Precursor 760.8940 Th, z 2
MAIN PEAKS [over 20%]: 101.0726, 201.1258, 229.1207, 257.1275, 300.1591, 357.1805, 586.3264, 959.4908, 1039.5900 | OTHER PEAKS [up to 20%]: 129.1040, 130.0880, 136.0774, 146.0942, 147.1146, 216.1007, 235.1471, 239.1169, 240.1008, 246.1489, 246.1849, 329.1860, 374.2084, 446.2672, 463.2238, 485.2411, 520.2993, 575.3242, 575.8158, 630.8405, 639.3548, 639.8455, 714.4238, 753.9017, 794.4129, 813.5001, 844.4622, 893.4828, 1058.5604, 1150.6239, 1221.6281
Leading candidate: ADIYVDGNQVDLAK
ID confidence: 90%
Modified residues: none
Calculated monoisotopic mass: 1519.7518 Da
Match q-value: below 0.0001
Neutral mass: 1519.773 Da
Stretches of unproven order: A1-I3, G7-V10, D11-A13
Peaks accounted for: 147.1146 y1+; 446.2672 y4+; 844.4622 y8+; 959.4908 y9+; 1058.5604 y10+; 1221.6281 y11+; 300.1591 b3+; 463.2238 b4+; 129.1040 y1-H2O+; 130.0880 y1-NH3+; 201.1258 y2-NH3+; 101.0726 imm(Q); 136.0774 imm(Y)

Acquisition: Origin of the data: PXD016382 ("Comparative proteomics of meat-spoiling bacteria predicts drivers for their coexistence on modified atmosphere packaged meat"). The sample: material: bacterial cells; medium: meat simulation medium; time: exponential growth phase. The proteins underwent trypsin digestion. Run on Q Exactive HF-X, fragmented with HCD.